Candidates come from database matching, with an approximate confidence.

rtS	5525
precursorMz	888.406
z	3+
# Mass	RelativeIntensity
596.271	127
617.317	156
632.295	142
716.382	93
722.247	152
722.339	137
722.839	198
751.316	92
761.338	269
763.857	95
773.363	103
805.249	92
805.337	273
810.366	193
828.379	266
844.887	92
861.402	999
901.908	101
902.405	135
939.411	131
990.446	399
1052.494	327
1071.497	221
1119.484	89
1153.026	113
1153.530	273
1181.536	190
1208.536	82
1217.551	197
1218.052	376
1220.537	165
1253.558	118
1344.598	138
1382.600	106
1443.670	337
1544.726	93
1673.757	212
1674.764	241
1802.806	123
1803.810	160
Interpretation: GSDPPAADVEIEYVTEEPEIYEPN
Probability correct: 90%
Molecular formula: C117H171N25O46
Monoisotopic mass: 2662.1810 Da
Share of listed intensity explained: 52%
Source protein: Splicing factor 3B subunit 2 (Sf3b2, Q3UJB0)
Organism: Mus musculus
Measured neutral mass: 2662.196 Da
Termini: one end was not made by the enzyme
Residues the ladder does not order: G1-A7, D8-V9, P18-N24
Identified fragments:
- y7, 861.402
- y8, 990.446
- b14, 1443.670
- b11, 1052.494
- b16 isotope, 1674.764
- b16, 1673.757
- b9, 810.366
- b12, 1181.536
- y10, 1220.537
- b17 isotope, 1803.810
- internal PEIYE, 632.295
- b13, 1344.598
- b10, 939.411
- b7, 596.271
- b17, 1802.806
- b15, 1544.726
- y9, 1119.484

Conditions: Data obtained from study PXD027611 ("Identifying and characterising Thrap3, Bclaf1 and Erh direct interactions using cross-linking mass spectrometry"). Origin (species): Mus musculus. Experimental condition: strain: mouse embryonic stem cells; material: nuclear extract; treatment: DSSO cross-linking; extract: anti-ARID1A immunoprecipitation, high-pH reversed-phase fractionated. The peptides come from proteins digested with trypsin. Instrument: Orbitrap Fusion Lumos; fragmentation: CID.